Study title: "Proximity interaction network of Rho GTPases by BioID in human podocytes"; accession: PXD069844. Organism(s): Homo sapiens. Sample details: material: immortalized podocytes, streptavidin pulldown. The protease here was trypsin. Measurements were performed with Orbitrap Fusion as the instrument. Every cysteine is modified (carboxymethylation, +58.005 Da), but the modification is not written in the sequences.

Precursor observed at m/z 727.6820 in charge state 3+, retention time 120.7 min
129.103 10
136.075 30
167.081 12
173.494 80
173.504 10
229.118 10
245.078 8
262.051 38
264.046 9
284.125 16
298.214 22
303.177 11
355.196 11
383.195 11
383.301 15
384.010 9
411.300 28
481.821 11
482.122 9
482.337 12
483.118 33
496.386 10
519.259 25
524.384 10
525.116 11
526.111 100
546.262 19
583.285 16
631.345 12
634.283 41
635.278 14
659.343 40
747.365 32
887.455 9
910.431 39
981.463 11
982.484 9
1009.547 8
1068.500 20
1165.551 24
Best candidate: PADVYLIDEPSAYLDSEQR, 99%
Formula: C96H145N23O35 | Error: -1.5 ppm | Cleavages seen: 13 of 18 | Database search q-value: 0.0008 | Protein match: ATP-binding cassette sub-family E member 1 (ABCE1, P61221) | Position in protein: 479-497 | Taxon: Homo sapiens
Peaks accounted for:
303.177 y2
519.259 y4
634.283 y5
747.365 y6
910.431 y7
981.463 y8
1068.500 y9
1165.551 y10
583.285 y10^2
284.125 b3
383.195 b4
546.262 b5
659.343 b6
887.455 b8
355.196 a4
631.345 a6
229.118 int ID
245.078 int DE
136.075 imm Y